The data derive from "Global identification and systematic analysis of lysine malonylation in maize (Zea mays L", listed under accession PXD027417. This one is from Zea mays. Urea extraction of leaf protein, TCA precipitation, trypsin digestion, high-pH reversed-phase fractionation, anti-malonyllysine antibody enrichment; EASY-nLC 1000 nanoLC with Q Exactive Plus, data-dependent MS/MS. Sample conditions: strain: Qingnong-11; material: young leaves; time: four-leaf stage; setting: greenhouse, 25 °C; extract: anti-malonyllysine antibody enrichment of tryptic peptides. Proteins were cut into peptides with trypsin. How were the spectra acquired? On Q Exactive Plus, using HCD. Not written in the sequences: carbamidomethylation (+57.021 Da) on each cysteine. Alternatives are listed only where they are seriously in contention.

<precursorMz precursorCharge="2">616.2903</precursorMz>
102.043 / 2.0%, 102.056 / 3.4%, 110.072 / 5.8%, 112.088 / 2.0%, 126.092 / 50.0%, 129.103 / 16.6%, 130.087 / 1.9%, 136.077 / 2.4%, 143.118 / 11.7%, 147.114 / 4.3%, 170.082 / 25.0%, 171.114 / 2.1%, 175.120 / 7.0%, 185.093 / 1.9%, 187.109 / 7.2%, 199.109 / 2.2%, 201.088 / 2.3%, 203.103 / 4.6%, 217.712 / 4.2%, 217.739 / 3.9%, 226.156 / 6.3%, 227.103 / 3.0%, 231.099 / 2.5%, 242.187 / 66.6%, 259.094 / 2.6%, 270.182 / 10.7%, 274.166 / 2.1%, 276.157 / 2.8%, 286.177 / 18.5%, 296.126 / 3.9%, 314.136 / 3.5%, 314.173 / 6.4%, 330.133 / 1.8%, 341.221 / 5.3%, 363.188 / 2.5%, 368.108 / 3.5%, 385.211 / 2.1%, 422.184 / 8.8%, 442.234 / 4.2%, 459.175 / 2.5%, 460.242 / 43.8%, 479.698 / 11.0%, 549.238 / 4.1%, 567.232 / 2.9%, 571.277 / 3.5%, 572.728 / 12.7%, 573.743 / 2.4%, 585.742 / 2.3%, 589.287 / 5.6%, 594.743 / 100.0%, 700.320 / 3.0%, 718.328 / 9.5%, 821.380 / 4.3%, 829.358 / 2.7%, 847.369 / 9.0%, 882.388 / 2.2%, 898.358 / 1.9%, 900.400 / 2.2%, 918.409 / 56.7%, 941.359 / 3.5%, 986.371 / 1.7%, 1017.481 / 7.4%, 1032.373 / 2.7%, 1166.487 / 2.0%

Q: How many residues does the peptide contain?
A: Peptide length = 10 residues.

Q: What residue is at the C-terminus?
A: Residue: lysine (K).

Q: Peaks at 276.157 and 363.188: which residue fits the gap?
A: Between the peaks lies a gap of 87.031, matching serine (S), for which the residue mass is 87.032.

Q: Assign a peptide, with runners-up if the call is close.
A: K(+86.00)VAEEEPSEK (99%)

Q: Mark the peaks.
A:
* 102.056 = immonium E
* 129.103 = y1-H2O
* 130.087 = y1-NH3
* 147.114 = y1
* 187.109 = a1
* 276.157 = y2
* 286.177 = a2
* 296.126 = internal EPS-H2O
* 314.136 = internal EPS
* 314.173 = b2
* 330.133 = internal AEE
* 363.188 = y3
* 385.211 = b3
* 442.234 = y4-H2O
* 459.175 = internal AEEE
* 460.242 = y4
* 571.277 = y5-H2O
* 589.287 = y5
* 700.320 = y6-H2O
* 718.328 = y6
* 829.358 = y7-H2O
* 847.369 = y7
* 900.400 = y8-H2O
* 918.409 = y8
* 1017.481 = y9

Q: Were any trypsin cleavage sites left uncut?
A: It has none.